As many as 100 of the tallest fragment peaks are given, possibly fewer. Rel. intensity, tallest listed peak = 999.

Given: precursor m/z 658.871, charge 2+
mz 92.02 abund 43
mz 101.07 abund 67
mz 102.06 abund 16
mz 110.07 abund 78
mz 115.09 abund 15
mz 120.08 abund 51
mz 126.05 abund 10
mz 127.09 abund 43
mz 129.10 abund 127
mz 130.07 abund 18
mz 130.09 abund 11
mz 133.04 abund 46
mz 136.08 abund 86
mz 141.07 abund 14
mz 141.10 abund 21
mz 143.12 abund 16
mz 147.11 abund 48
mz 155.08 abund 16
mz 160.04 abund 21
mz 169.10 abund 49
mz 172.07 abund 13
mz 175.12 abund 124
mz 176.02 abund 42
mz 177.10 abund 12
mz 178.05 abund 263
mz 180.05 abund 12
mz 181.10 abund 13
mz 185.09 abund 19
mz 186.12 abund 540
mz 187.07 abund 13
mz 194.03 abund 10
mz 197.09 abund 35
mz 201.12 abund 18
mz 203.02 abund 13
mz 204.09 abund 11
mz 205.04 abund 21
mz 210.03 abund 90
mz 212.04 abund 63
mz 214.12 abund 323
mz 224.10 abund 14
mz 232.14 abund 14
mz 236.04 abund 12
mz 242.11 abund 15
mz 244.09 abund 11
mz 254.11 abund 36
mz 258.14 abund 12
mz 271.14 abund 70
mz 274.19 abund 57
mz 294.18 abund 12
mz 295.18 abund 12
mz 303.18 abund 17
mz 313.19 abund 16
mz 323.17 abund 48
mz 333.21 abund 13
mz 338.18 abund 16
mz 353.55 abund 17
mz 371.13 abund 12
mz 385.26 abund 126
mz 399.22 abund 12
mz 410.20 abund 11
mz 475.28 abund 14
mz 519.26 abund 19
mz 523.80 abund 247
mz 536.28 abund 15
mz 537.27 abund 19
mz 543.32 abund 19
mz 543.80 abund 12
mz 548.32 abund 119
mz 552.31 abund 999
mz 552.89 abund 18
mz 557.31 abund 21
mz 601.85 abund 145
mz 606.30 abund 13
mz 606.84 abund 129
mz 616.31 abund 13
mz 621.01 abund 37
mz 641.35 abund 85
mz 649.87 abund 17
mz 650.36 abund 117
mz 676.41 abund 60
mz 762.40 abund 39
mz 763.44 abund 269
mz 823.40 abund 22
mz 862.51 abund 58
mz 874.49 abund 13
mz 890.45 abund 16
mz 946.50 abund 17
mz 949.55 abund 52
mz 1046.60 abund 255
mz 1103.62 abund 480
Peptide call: NVGPSVSKYPLR
Chance of being right: 99%
Modifications: none
Molecular formula: C59H97N17O17
Calculated monoisotopic mass: 1315.7248 Da
Backbone bonds with an ion: 10 of 11
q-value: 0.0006
Protein's organism: Homo sapiens
Measured neutral mass: 1315.727 Da
Peaks accounted for: 175.12 [y1]; 385.26 [y3]; 548.32 [y4]; 676.41 [y5]; 763.44 [y6]; 862.51 [y7]; 949.55 [y8]; 475.28 [y8^2]; 1046.60 [y9]; 523.80 [y9^2]; 1103.62 [y10]; 552.31 [y10^2]; 601.85 [y11^2]; 214.12 [b2]; 271.14 [b3]; 543.32 [y10-H2O^2]; 543.80 [y10-NH3^2]; 197.09 [b2-NH3]; 254.11 [b3-NH3]; 536.28 [b6-H2O]; 537.27 [b6-NH3]; 186.12 [a2]; 649.87 [precursor-H2O^2]; 650.36 [precursor-NH3^2]; 127.09 [int. GP-CO]; 155.08 [int. GP]; 185.09 [int. PS]; 224.10 [int. GPS-H2O]; 242.11 [int. GPS]; 136.08 [imm(Y)]

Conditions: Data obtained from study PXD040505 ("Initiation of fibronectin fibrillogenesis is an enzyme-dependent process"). organism=Homo sapiens. The proteins had been digested by trypsin. Ion dissociation was performed by HCD.